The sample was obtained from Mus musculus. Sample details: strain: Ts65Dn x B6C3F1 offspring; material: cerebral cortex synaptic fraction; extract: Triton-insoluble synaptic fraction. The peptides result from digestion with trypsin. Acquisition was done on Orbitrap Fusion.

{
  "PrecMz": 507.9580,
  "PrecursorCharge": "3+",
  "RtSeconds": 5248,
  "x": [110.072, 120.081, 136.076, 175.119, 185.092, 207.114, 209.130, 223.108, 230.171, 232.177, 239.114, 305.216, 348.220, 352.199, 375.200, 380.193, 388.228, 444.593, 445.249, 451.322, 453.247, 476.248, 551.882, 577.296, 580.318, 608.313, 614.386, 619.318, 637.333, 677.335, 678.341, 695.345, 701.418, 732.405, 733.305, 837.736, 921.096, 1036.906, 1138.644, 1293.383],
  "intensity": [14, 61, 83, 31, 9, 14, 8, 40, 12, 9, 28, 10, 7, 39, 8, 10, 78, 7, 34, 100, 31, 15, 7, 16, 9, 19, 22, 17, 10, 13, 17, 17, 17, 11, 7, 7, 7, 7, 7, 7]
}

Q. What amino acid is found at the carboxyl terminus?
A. Lysine [K].

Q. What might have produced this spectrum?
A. TIHTPSLASYK(+304.21) (prob. 99%)

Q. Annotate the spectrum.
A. 110.07 -> H immonium; 136.08 -> Y immonium; 305.22 -> cleaved tag; 352.20 -> b(3); 451.32 -> y(1); 453.25 -> b(4); 614.39 -> y(2); 619.32 -> b(6)-H2O; 637.33 -> b(6); 701.42 -> y(3); 732.41 -> b(7)-H2O

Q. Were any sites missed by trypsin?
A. There are none.

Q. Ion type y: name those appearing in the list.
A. y1, y2 and y3.